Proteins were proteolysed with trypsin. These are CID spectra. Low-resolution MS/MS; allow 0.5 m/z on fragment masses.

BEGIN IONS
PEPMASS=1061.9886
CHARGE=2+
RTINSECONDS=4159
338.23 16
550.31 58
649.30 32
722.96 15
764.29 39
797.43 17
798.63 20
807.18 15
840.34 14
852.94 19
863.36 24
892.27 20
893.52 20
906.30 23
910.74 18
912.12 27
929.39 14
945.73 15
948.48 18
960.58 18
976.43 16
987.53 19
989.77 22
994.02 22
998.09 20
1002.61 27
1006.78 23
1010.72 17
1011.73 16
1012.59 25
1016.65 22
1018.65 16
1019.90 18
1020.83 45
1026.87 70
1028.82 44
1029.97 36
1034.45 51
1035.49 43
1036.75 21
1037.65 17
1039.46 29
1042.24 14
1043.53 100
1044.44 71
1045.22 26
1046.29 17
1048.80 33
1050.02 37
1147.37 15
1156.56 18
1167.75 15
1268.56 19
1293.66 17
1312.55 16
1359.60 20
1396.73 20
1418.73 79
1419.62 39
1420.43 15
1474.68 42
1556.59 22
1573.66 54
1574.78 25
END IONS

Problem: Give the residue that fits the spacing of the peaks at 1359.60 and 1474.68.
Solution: gap=115.08; residue=aspartate (D); residue mass=115.03

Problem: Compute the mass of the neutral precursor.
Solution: The neutral mass is 2121.963 Da, from (m/z − 1.00728) × 2.

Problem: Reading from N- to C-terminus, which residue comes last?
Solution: Arginine (R)

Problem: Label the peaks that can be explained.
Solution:
  1026.87 y17^2
  550.31 y4
  1573.66 b14
  1474.68 b13
  764.29 y6
  649.30 y5
  1574.78 b14 iso1
  863.36 y7
  1556.59 b14-NH3
  1396.73 y11
  1359.60 b12
  960.58 y16-H2O^2
  976.43 y8
  338.23 y2
  1147.37 b10

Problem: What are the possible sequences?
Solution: {"ANSGFSYEYQLVDVPDYR": "almost certain, 99%"}